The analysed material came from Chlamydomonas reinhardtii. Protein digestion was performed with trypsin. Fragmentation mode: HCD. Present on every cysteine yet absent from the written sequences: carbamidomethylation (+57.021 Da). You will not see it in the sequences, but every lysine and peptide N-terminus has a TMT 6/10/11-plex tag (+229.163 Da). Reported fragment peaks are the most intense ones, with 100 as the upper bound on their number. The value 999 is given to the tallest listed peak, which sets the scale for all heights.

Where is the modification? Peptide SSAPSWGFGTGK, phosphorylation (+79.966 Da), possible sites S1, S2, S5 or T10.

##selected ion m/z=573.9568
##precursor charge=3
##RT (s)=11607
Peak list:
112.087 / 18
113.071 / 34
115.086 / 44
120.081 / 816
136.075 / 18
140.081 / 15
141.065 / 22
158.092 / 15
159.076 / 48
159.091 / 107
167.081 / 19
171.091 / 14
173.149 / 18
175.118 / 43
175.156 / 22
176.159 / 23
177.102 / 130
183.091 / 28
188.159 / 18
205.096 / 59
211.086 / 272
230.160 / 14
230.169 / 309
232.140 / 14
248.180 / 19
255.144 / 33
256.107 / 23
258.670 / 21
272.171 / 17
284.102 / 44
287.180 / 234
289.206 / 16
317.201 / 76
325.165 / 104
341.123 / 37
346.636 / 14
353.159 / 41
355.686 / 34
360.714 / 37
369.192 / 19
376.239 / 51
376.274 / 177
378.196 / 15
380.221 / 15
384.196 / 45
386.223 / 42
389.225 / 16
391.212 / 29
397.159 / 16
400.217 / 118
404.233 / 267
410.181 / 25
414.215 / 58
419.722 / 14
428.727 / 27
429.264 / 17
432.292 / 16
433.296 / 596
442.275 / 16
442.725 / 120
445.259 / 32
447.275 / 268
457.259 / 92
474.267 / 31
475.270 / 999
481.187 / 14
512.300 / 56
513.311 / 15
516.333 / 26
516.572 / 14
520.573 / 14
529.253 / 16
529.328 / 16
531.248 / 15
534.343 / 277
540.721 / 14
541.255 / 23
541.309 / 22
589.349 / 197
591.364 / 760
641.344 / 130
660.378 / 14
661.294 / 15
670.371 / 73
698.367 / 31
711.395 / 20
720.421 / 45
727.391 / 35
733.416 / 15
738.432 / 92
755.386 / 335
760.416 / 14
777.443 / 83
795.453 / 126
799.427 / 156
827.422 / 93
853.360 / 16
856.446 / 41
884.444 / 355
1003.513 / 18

The modification is located at S5, i.e. SSAPS(ph)WGFGTGK. b2 at 404.233 and b3 at 475.270 can be matched with the modification on S5, but not with it on S2. Modification at S5 explains b1 at 317.201, b2 at 404.233 and b3 at 475.270; modification at S1 does not. It is S5, and not T10, that fits y3 at 534.343, y4 at 591.364 and y6 at 795.453.

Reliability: almost certain, 99%
Fragment annotation:
ion	m/z
b3	475.270
F immonium	120.081
y4	591.364
y2	433.296
b7-H3PO4	884.444
whole tag	230.169
y3	534.343
a3	447.275
b2	404.233
y4-H2O²⁺	287.180
y1	376.274
b5-H3PO4	641.344
int GF-CO	177.102
y6	795.453
W immonium	159.091
b6-H3PO4	827.422
b3-H2O	457.259
y5	738.432
y6-H2O	777.443
b1	317.201
int GF	205.096
a2	376.239
int SA	159.076
y5-H2O	720.421
b2-H2O	386.223
y5-H2O²⁺	360.714
y3-H2O	516.333
int SA-H2O	141.065
y3-H2O²⁺	258.670
y6-H2O²⁺	389.225
a1	289.206